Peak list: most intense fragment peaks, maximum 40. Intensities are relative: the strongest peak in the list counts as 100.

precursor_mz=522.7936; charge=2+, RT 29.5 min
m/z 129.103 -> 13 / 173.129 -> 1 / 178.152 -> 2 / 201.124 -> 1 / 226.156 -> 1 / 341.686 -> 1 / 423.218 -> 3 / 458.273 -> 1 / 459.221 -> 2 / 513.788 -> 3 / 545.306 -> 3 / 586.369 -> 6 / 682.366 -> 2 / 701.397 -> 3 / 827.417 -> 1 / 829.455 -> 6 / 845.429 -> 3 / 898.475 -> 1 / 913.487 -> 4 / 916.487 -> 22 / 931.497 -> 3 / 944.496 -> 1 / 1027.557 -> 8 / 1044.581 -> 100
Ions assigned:
ion	m/z
y5	586.369
y6 +D	701.397
y7 +Q	829.455
y8 +S	916.487
b4	459.221
b8	913.487
y8-H2O	898.475
prec-H2O^2+	513.788
prec	1044.581
Call: KSQDVRQAL
Match probability: 99%
Alternative assignments: none found
Molecular formula: C43H77N15O15 | Share of listed intensity explained: 76% | Backbone bonds with an ion: 5 of 8 | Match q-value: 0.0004 | Organism: Homo sapiens | Precursor neutral mass: 1043.573 Da | Order not fixed by the main ion series: V5-A8
Another precursor seems to contribute: TVYHSPVSR [z=2] - b2 201.124, y4 458.273, y5 545.306, y6 682.366, y7 845.429, y8 944.496

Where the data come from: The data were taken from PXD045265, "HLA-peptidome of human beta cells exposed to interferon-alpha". This sample is of Homo sapiens origin. Sample preparation did not include digestion with a protease. Data acquired on Q Exactive HF.